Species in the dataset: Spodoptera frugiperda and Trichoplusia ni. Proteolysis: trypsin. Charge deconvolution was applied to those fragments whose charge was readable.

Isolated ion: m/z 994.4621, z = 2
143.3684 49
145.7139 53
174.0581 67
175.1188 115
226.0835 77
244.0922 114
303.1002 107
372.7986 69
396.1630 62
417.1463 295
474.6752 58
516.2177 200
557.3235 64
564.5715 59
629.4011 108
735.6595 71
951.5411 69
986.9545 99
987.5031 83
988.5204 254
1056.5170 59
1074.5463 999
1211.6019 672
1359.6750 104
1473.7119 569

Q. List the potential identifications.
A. [+42.0106]-MENVNFHSGGEDIVIER [0.99]

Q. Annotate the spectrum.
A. 174.06 is b1 | 175.12 is y1 | 226.08 is int(EN-H2O) | 244.09 is int(EN) | 303.10 is b2 | 417.15 is b3 | 516.22 is b4 | 629.40 is y5 | 987.50 is y9 | 1056.52 is y10-H2O | 1074.55 is y10 | 1211.60 is y11

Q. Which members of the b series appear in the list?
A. b1, b2, b3 and b4.

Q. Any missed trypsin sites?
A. No missed cleavages.

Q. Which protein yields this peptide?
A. E3 ubiquitin-protein ligase TRIM33 (LOC113500246, A0A7E5W7Z8, Trichoplusia ni), residues 1 to 17.